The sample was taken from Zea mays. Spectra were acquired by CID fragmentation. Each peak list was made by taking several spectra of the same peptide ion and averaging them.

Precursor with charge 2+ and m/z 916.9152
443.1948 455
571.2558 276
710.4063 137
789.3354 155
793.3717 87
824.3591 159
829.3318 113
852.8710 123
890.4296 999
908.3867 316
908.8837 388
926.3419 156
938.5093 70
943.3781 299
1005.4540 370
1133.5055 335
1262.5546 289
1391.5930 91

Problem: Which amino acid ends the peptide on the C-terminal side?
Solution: Arginine [R].

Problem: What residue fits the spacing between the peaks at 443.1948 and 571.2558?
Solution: Measured gap 128.0610 versus residue mass 128.0586: a match to glutamine (Q).

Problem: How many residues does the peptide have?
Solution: Peptide length = 17 residues.

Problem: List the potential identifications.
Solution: GAGAWQEQDPSSEALMR, 99%

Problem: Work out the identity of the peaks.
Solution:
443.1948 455 b5
571.2558 276 b6
710.4063 137 unassigned
789.3354 155 unassigned
793.3717 87 y7
824.3591 159 y14++
829.3318 113 unassigned
852.8710 123 y15++
890.4296 999 y8
908.3867 316 precursor-NH3++
908.8837 388 precursor-NH3++ iso1
926.3419 156 b9-NH3
938.5093 70 unassigned
943.3781 299 b9
1005.4540 370 y9
1133.5055 335 y10
1262.5546 289 y11
1391.5930 91 unassigned

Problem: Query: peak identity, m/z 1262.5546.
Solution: The peak at m/z 1262.5546 is assigned to y11, which represents the last 11 residues (EQDPSSEALMR), charge 1+.

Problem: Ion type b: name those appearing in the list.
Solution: b5, b6 and b9.